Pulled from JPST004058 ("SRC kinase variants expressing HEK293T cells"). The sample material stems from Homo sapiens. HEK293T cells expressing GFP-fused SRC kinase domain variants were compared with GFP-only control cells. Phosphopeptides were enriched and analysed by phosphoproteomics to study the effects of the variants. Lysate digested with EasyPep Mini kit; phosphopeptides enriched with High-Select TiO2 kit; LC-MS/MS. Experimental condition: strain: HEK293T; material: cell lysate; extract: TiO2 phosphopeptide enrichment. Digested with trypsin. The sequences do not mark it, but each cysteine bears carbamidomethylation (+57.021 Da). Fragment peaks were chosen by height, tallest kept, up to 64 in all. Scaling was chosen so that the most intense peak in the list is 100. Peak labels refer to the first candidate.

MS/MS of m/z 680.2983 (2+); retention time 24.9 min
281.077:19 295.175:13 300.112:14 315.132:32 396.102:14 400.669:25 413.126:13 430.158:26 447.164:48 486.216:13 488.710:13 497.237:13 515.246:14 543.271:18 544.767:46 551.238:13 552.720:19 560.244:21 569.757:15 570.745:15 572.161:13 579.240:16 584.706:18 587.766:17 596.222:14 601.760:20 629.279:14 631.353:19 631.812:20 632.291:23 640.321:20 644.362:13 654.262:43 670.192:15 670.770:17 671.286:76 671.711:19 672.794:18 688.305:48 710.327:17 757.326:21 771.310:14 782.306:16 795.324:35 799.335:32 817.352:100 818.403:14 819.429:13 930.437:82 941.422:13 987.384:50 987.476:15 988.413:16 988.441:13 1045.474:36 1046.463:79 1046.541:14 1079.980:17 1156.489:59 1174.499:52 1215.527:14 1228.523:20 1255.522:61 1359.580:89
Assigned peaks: 817.352 y6, 1359.580 precursor, 930.437 y7, 671.286 precursor-H2O++, 1156.489 y9-H2O, 1174.499 y9, 688.305 y5, 447.164 y3, 654.262 b6-H2O, 1045.474 y8, 315.132 b3, 799.335 y6-H2O, 430.158 b4, 400.669 y6-NH3++, 560.244 y4, 1228.523 y10-NH3, 587.766 y9++, 579.240 y9-NH3++, 413.126 b4-NH3
Proposed peptides: {"NAEDIEQLY(ph)GK": "secure"}
Mods: phosphorylation on Y9; Elemental formula: C55H87N14O24P; Precursor mass error: +4.8 ppm; Explained intensity: 48%; From protein: tRNA-splicing endonuclease subunit Sen2 (TSEN2, Q8NCE0); Position in protein: 53-63; Taxon: Homo sapiens; Neutral mass: 1358.582 Da